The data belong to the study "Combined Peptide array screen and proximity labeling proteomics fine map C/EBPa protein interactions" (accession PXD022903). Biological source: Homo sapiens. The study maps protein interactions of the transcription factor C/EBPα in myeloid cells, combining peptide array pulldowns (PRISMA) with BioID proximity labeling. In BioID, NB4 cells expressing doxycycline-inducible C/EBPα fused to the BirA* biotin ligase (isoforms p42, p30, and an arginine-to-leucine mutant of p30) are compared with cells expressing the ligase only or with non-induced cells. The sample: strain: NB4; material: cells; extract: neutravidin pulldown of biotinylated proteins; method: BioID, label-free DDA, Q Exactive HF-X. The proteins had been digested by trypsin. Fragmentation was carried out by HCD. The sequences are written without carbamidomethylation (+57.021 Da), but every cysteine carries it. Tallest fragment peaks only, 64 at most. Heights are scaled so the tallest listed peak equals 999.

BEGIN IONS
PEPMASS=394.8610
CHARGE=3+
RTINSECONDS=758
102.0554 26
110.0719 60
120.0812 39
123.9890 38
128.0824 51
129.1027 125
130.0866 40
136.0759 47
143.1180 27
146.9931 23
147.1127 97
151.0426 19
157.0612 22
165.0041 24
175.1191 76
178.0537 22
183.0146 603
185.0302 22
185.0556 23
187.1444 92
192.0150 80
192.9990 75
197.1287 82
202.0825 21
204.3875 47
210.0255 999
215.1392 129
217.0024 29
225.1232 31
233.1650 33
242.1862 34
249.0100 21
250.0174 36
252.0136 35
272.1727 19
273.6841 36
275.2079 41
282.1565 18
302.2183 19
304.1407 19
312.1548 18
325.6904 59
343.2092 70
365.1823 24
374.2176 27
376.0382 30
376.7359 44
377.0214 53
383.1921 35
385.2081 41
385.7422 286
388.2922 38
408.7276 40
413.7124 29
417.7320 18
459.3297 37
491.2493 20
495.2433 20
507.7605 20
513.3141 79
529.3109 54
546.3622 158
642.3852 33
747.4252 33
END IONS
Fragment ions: 175.1191 [y1], 343.2092 [y3], 513.3141 [y5], 325.6904 [y6++], 747.4252 [y7], 374.2176 [y7++], 417.7320 [y8++], 491.2493 [y9++], 202.0825 [b2], 408.7276 [y8-H2O++], 185.0556 [b2-NH3], 110.0719 [Imm-H]
Leading candidate: SNM(+15.99)SPHGLPAR
Posterior probability: 0.90
Mass error: +0.0 ppm
Explained intensity: 12%
Bonds covered: 7 of 10
Protein match: Metastasis-associated protein MTA1 (MTA1, Q13330)
Measured neutral mass: 1181.561 Da